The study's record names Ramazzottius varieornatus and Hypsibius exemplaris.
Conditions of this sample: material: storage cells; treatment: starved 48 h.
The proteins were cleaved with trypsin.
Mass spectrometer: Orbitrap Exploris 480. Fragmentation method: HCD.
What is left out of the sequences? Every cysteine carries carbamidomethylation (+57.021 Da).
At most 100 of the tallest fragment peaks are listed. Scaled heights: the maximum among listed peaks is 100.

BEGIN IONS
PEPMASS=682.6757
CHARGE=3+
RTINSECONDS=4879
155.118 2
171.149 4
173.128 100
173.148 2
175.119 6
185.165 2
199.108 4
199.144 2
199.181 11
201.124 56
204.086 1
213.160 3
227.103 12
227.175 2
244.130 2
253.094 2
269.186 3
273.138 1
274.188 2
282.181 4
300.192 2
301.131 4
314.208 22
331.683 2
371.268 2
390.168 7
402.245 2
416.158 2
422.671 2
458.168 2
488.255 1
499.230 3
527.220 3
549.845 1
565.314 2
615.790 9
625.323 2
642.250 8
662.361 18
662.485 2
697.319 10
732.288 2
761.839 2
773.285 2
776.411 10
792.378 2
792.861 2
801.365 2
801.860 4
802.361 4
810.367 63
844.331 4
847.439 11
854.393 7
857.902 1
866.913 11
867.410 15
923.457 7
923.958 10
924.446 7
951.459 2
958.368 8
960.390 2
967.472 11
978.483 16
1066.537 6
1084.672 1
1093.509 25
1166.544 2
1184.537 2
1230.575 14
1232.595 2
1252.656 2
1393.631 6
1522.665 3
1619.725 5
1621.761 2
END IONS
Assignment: TVLLPEYHDMANPYQVR
Estimated confidence: 99%
Mods: none
Elemental formula: C92H140N24O27S
Monoisotopic mass: 2045.0040 Da
Precursor mass error: +0.6 ppm
Bonds covered: 15 of 16
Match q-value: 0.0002
Protein match: Vitellogenin (RvY_01318-1, A0A1D1UN12)
Protein positions: 656-672
Measured neutral mass: 2045.005 Da
Order not fixed by the main ion series: T1-V2
Fragment ions: 173.128 = a2 | 175.119 = y1 | 185.165 = internal VL-CO | 199.108 = internal PE-CO | 199.181 = internal LL-CO | 201.124 = b2 | 213.160 = internal VL | 227.103 = internal PE | 227.175 = internal LL | 253.094 = internal HD | 274.188 = y2 | 301.131 = internal YH | 314.208 = b3 | 331.683 = y5^2 | 390.168 = internal PEY | 402.245 = y3 | 416.158 = internal YHD | 565.314 = y4 | 615.790 = y10^2 | 642.250 = internal PEYHD | 662.361 = y5 | 697.319 = y11^2 | 761.839 = y12^2 | 776.411 = y6 | 801.365 = y13-H2O^2 | 801.860 = y13-NH3^2 | 802.361 = y13-NH3^2 iso1 | 810.367 = y13^2 | 847.439 = y7 | 857.902 = y14-H2O^2 | 866.913 = y14^2 | 867.410 = y14^2 iso1 | 923.457 = y15^2 | 923.958 = y15^2 iso1 | 978.483 = y8 | 1093.509 = y9 | 1230.575 = y10 | 1393.631 = y11 | 1522.665 = y12 | 1619.725 = y13